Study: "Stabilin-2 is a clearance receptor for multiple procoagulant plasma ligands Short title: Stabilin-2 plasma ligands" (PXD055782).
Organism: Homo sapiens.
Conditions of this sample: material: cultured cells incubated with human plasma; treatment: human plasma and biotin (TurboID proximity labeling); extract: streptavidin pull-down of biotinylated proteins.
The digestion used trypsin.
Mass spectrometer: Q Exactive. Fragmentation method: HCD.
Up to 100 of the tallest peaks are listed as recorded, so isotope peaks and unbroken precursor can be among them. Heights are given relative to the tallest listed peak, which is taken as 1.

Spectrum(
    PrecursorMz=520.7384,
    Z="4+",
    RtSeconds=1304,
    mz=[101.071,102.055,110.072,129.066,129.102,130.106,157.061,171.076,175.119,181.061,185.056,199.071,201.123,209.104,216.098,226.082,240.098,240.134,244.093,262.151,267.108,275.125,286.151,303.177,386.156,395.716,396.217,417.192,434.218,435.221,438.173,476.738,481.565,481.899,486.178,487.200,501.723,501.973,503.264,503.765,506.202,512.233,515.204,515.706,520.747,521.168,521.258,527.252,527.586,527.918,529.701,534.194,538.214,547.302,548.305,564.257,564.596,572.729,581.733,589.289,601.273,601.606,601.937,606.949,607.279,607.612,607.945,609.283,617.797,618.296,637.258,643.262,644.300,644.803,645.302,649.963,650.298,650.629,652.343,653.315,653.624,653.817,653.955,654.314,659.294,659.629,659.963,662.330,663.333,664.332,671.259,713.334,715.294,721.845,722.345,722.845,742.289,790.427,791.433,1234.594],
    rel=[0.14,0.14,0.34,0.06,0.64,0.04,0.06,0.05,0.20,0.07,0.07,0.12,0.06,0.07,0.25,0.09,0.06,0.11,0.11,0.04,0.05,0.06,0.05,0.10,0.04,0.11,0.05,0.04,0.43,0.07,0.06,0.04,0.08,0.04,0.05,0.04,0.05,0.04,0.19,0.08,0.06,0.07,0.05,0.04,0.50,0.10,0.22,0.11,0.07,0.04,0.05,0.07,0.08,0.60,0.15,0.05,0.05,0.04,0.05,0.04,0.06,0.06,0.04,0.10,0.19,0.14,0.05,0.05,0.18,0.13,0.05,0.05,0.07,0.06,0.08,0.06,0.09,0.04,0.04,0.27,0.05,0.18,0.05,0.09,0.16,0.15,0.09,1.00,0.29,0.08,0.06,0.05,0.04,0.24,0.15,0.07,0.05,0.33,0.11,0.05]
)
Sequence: NEQEHHAGGDSQKDIMQR
Estimated probability: 99%
Chemical formula: C82H130N30O32S; Theoretical neutral mass: 2078.9188 Da; Intensity explained: 62%; Cleavages seen: 14 of 17; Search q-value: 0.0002; Source protein: N-acetylgalactosaminyltransferase 7 (GALNT7, Q86SF2); Protein positions: 93-110; Stretches of unproven order: N1-E2, Q3-E4, G9-D10
Matched peaks: [(175.119, "y1"), (303.177, "y2"), (434.218, "y3"), (547.302, "y4"), (662.330, "y5"), (790.427, "y6"), (395.716, "y6 2+"), (503.264, "y8 2+"), (589.289, "y10 2+"), (1234.594, "y11"), (617.797, "y11 2+"), (653.315, "y12 2+"), (721.845, "y13 2+"), (481.565, "y13 3+"), (527.252, "y14 3+"), (244.093, "b2"), (538.214, "b10 2+"), (581.733, "b11 2+"), (286.151, "y2-NH3"), (417.192, "y3-NH3"), (645.302, "y5-NH3"), (609.283, "y11-NH3 2+"), (713.334, "y13-NH3 2+"), (226.082, "b2-H2O"), (529.701, "b10-NH3 2+"), (572.729, "b11-H2O 2+"), (216.098, "a2"), (129.066, "int. AG"), (209.104, "int. HA"), (267.108, "int. EH"), (275.125, "int. HH"), (101.071, "imm Q"), (102.055, "imm E"), (110.072, "imm H"), (396.217, "y6 2+ isotope"), (435.221, "y3 isotope"), (481.899, "y13 3+ isotope"), (503.765, "y8 2+ isotope"), (527.586, "y14 3+ isotope"), (527.918, "y14 3+ 2nd isotope"), (548.305, "y4 isotope"), (618.296, "y11 2+ isotope"), (653.817, "y12 2+ isotope"), (654.314, "y12 2+ 2nd isotope"), (663.333, "y5 isotope"), (664.332, "y5 2nd isotope"), (722.345, "y13 2+ isotope"), (722.845, "y13 2+ 2nd isotope"), (791.433, "y6 isotope")]